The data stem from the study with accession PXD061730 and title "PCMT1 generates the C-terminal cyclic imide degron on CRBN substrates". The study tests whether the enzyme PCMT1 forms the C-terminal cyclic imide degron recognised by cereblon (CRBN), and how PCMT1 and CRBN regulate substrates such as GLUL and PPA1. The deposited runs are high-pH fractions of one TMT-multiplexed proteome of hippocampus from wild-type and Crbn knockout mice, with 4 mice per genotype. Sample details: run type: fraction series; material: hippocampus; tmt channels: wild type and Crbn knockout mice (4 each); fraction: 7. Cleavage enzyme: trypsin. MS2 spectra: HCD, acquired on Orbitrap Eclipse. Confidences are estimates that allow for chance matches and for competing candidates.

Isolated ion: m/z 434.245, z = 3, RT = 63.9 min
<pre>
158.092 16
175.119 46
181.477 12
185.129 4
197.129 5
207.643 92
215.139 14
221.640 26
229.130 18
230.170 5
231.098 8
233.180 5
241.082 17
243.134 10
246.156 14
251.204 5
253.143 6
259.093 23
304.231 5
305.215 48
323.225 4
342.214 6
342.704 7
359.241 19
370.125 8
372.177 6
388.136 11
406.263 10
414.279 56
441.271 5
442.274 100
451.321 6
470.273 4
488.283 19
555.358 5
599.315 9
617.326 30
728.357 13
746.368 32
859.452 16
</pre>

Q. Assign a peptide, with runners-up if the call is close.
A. (+304.21)-HLEEEIAR
How sure: 0.99

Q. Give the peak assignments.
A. 158.09 y1-NH3 | 175.12 y1 | 185.13 internal IA | 215.14 internal LE-CO | 221.64 b1 2+ | 229.13 y2-NH3 | 231.10 internal EE-CO | 241.08 internal EE-H2O | 243.13 internal LE | 246.16 y2 | 259.09 internal EE | 305.22 tag ion | 342.21 y3-NH3 | 342.70 b3 2+ | 359.24 y3 | 370.13 internal EEE-H2O | 372.18 internal LEE | 388.14 internal EEE | 414.28 a1 | 442.27 b1 | 470.27 y4-H2O | 488.28 y4 | 555.36 b2 | 599.32 y5-H2O | 617.33 y5 | 728.36 y6-H2O | 746.37 y6 | 859.45 y7

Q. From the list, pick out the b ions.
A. b1, b2 and b3.